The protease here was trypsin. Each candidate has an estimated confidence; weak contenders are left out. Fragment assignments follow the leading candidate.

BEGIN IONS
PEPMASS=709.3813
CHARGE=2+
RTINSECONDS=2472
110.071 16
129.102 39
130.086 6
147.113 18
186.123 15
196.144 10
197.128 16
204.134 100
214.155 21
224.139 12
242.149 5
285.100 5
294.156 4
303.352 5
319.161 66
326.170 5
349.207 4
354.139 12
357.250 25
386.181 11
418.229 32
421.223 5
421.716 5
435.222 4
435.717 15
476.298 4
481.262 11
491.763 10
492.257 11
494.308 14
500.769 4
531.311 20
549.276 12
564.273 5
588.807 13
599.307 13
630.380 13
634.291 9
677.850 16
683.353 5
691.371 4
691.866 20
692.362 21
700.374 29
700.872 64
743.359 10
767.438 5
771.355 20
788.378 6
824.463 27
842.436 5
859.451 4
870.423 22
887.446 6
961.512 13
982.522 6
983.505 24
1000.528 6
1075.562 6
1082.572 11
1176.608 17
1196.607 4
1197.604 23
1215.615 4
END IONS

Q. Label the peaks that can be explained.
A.
* 147.11 = y1 +K
* 204.13 = y2 +G
* 319.16 = y3 +D
* 418.23 = y4 +V
* 531.31 = y5 +L
* 630.38 = y6 +V
* 767.44 = y7 +H
* 824.46 = y8 +G
* 961.51 = y9 +H
* 481.26 = y9++
* 1075.56 = y10 +N
* 1176.61 = y11 +T
* 588.81 = y11++
* 242.15 = b2 +QL
* 788.38 = b7
* 887.45 = b8 +V
* 1000.53 = b9 +L
* 500.77 = b9++
* 129.10 = y1-H2O
* 130.09 = y1-NH3
* 186.12 = y2-H2O
* 224.14 = b2-H2O
* 634.29 = b6-NH3
* 771.36 = b7-NH3
* 386.18 = b7-NH3++
* 870.42 = b8-NH3
* 435.22 = b8-H2O++
* 435.72 = b8-NH3++
* 982.52 = b9-H2O
* 983.51 = b9-NH3
* 491.76 = b9-H2O++
* 492.26 = b9-NH3++
* 1082.57 = b10-NH3
* 1196.61 = b11-H2O
* 1197.60 = b11-NH3
* 599.31 = b11-NH3++
* 214.16 = a2
* 859.45 = a8
* 700.37 = p-H2O++
* 700.87 = p-NH3++
* 294.16 = internal GHV
* 110.07 = immonium H

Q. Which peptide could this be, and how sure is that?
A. QLTNHGHVLVDGK, probability 99%

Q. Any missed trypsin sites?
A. No site was missed.

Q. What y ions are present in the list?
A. y1, y2, y3, y4, y5, y6, y7, y8, y9, y10 and y11.

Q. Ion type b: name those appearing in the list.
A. b2, b7, b8 and b9.

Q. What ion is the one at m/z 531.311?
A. mz=531.311; ion=y5; description=the last 5 residues (LVDGK), charge 1+